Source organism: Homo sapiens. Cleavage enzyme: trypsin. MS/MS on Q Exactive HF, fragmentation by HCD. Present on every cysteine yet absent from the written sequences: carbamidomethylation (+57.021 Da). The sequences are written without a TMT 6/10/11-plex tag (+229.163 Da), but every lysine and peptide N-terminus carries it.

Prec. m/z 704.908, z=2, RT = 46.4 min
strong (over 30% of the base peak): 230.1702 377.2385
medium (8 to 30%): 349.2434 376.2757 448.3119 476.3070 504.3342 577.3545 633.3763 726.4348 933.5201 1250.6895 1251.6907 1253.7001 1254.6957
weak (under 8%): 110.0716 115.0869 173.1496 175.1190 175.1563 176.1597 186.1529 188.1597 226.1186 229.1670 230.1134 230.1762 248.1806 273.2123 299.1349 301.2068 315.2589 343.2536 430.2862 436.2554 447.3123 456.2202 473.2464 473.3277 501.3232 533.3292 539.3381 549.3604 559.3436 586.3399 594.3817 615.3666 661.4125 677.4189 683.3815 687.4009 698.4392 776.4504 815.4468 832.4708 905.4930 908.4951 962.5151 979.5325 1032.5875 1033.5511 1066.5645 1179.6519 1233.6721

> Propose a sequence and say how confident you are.
  ISAPQPIPSNR, high, 95%

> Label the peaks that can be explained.
175.1190 y1
230.1702 cleaved tag
315.2589 a1
343.2536 b1
430.2862 b2
456.2202 y4-NH3
473.2464 y4
473.3277 a3
501.3232 b3
683.3815 y6
698.4392 a5
726.4348 b5
908.4951 y8
979.5325 y9
1066.5645 y10
Probably co-isolated: FVTQAEGAK, charge 2, m/z 704.92; its peaks: y1 376.2757, y2 447.3123, b2 476.3070, y3 504.3342, b3 577.3545, y4 633.3763, b5 776.4504, y6 832.4708, b6 905.4930, y7 933.5201, b7 962.5151, y8 1032.5875, b8 1033.5511